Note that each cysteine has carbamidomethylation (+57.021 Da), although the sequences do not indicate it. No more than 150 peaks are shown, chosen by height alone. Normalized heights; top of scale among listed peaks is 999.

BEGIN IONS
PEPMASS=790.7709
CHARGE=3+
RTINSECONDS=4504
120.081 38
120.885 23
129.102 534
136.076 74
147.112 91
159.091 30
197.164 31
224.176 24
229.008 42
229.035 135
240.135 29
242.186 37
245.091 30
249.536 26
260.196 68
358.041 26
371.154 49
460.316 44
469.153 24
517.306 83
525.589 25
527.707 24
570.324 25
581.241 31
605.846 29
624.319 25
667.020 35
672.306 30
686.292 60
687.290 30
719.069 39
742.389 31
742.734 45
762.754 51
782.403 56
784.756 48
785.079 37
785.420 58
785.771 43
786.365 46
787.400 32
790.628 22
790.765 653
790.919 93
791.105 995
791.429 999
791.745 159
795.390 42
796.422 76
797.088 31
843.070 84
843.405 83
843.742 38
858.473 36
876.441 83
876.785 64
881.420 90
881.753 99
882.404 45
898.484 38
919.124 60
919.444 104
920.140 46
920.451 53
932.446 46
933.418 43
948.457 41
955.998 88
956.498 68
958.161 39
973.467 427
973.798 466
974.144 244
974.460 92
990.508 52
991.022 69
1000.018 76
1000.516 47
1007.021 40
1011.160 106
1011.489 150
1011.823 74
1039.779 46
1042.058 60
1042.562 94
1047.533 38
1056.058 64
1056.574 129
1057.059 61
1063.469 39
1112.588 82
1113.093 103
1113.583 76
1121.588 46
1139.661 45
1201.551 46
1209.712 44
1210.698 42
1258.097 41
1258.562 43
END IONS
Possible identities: {"KQDELKRIARELAEDDSILK": "very likely, 90%"}
PTMs: none
Calculated monoisotopic mass: 2369.2914 Da
Precursor error: -0.2 ppm
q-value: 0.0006
Protein match: ATP synthase F(0) complex subunit e, mitochondrial (ATP5ME, P56385)
Location: 50-69
Organism: Homo sapiens
Observed mass: 2369.291 Da
Fragment matches: 120.081 is b2-H2O++, 129.102 is y1-H2O, 147.112 is y1, 240.135 is b2-NH3, 242.186 is y2-H2O, 260.196 is y2, 460.316 is y4, 790.765 is precursor+++, 791.105 is precursor+++ 13C, 898.484 is b15++, 955.998 is b16++, 956.498 is b16++ 13C, 990.508 is b17-H2O++, 1047.533 is b18-NH3++, 1056.058 is b18++, 1112.588 is b19++, 1113.093 is b19++ 13C

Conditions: Sample from Homo sapiens. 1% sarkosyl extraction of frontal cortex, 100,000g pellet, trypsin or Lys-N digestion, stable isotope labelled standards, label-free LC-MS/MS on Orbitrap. Digestion enzyme: Lys-N. The peptide ions were fragmented by HCD; the mass spectrometer was Orbitrap Eclipse.